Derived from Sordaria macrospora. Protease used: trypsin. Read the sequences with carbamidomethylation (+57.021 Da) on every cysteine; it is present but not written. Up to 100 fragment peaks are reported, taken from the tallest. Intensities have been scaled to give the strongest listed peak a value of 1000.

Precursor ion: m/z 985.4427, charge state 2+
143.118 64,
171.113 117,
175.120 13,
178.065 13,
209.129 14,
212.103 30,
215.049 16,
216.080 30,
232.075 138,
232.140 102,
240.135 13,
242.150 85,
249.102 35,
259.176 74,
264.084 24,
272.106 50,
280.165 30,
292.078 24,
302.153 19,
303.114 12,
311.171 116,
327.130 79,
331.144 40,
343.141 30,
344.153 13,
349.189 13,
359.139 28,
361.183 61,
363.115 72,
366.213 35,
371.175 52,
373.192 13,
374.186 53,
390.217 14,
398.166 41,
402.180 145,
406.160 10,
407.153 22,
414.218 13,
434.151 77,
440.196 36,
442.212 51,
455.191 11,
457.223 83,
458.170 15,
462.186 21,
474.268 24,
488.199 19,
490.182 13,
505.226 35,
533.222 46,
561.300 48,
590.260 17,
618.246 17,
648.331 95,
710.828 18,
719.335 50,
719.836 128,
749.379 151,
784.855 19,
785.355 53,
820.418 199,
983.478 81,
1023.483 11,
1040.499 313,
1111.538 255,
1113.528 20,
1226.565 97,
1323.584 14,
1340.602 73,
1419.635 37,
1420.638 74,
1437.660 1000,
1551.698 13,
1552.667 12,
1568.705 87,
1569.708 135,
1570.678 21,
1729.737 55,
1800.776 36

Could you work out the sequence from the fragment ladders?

Taking the precursor at m/z 985.4427 with its charge of 2+, we get a neutral mass of 1968.871 Da.

y ions read from the C-terminal end; the starting point is water plus a proton (19.018):
y1 175.120: +156.102 = R
y2 232.140: +57.020 = G
y3 361.183: +129.043 = E
y4 474.268: +113.085 = L/I
y5 561.300: +87.032 = S
y6 648.331: +87.031 = S
y7 749.379: +101.048 = T
y8 820.418: +71.039 = A
y9 983.478: +163.060 = Y
y10 1040.499: +57.021 = G
y11 1111.538: +71.039 = A
y12 1226.565: +115.027 = D
y13 1340.602: +114.037 = N
y14 1437.660: +97.058 = P
y15 1568.705: +131.045 = M
MH+ - last y ion: 401.17 = unidentified residues

b series, read from the N-terminus, starting from a proton (1.007):
b2 171.113: +170.106 = a gap (could be A + V, or G + L/I, in either order)
b3 242.150: +71.037 = A
b4 402.180: +160.030 = C(+57.02)
b5 533.222: +131.042 = M

The steps fix <170.106>ACMPNDAGYATSSLEGR, where a mass stands for residues that they leave open. Read L as L or I.

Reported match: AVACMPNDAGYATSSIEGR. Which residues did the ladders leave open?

Gap 170.106 -> AV (170.106)
Whole peptide: calculated 1968.867 Da, measured 1968.871.

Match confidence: very high, 99%
Ions assigned: 143.118 a2; 171.113 b2; 175.120 y1; 212.103 int(PN); 232.075 int(AC); 232.140 y2; 242.150 b3; 264.084 int(CM-CO); 292.078 int(CM); 327.130 int(PND); 331.144 int(VAC); 343.141 int(MPN); 344.153 y3-NH3; 361.183 y3; 363.115 int(ACM); 374.186 a4; 398.166 int(PNDA); 402.180 b4; 455.191 int(PNDAG); 458.170 int(MPND); 462.186 int(VACM); 474.268 y4; 505.226 a5; 533.222 b5; 561.300 y5; 648.331 y6; 710.828 y14-NH3++; 719.335 y14++; 749.379 y7; 784.855 y15++; 820.418 y8; 983.478 y9; 1023.483 y10-NH3; 1040.499 y10; 1111.538 y11; 1226.565 y12; 1323.584 y13-NH3; 1340.602 y13; 1420.638 y14-NH3; 1437.660 y14; 1568.705 y15; 1569.708 y15 13C